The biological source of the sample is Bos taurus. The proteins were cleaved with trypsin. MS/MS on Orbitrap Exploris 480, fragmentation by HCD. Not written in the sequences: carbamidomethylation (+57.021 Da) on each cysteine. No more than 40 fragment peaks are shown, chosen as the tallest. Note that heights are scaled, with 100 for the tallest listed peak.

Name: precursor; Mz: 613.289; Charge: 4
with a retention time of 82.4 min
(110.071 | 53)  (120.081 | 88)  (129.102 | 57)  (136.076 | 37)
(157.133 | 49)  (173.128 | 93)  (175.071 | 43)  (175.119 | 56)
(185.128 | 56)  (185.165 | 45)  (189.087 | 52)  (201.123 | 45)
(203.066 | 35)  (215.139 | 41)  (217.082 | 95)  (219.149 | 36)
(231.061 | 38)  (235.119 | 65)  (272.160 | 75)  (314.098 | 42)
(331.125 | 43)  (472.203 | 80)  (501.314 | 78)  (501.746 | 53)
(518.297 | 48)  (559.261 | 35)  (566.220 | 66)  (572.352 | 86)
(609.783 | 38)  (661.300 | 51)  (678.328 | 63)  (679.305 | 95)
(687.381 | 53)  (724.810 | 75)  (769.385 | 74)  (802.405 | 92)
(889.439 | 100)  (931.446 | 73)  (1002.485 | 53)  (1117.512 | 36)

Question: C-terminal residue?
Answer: Arginine [R].

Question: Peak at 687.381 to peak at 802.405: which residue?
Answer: Taking the difference yields 115.024, in agreement with aspartate (D), residue mass 115.027.

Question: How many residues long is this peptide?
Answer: 22 residues.

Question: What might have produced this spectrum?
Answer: DSEPHIPLIDDTDAEDDAPTKR
Reliability: almost certain
Alternatives: nothing close

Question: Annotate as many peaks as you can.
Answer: {"b8": 889.439, "internal SE": 217.082, "b6": 679.305, "y7": 802.405, "y5": 572.352, "y4": 501.314, "y13++": 724.810, "y8": 931.446, "b5": 566.220, "internal PH": 235.119, "y1": 175.119, "y6": 687.381, "y9++": 501.746, "y9": 1002.485, "imm H": 110.071, "internal SE-CO": 189.087, "b6-H2O": 661.300, "a2": 175.071, "b3-H2O": 314.098, "y11++": 609.783, "internal DD": 231.061, "y10": 1117.512, "b2": 203.066, "y10++": 559.261}

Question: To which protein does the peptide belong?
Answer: Calcium-transporting ATPase (ATP2B1, A0A3Q1ND98), residues 1183 to 1204; the same sequence is also encoded elsewhere (other genes: 1).

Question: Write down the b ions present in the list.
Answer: b2, b5, b6 and b8.

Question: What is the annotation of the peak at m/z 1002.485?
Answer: Ion: y9. m/z: 1002.485. Corresponds to the last 9 residues (AEDDAPTKR), charge 1+.

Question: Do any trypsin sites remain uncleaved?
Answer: The chain stayed uncut after K21, which makes 1.